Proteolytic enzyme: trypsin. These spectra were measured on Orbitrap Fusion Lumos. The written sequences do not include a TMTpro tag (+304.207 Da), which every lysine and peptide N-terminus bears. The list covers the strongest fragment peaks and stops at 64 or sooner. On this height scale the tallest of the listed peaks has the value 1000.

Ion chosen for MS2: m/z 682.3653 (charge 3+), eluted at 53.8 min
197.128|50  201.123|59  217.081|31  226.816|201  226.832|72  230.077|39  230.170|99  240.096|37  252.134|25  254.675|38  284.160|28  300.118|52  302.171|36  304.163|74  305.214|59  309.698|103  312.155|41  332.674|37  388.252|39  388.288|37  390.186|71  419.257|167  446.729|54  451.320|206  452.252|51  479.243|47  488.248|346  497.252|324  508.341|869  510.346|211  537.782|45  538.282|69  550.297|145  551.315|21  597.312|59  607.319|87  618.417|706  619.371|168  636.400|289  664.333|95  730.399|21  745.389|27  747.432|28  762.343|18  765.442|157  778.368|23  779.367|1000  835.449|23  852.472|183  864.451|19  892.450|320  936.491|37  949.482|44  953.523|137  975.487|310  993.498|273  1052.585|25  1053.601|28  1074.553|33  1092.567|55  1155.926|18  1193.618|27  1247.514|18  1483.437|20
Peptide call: NMGGDITVTSEQGK
Match confidence: high
PTMs: only the fixed ones
Monoisotopic mass: 2044.0756 Da
Error: -0.7 ppm
Explained intensity: 61%
Bond coverage: 12 of 13
Measured neutral mass: 2044.074 Da
Residues whose order the peaks leave open: G4-D5
Identified fragments:
779.37 b5
508.34 y2
892.45 b6
975.49 b7-18
636.40 y3
993.50 b7
451.32 y1
852.47 y5
619.37 y3-17
419.26 b1
765.44 y4
550.30 b2
953.52 y6
607.32 b3
305.21 whole tag
201.12 TV internal
1092.57 b8
230.08 GGD internal
254.68 y2^2
936.49 y6-17
302.17 TVT internal
1074.55 b8-18
217.08 SE internal
284.16 TVT-18 internal
747.43 y4-18
1193.62 b9
1052.59 y7
835.45 y5-17
864.45 a6
762.34 b5-17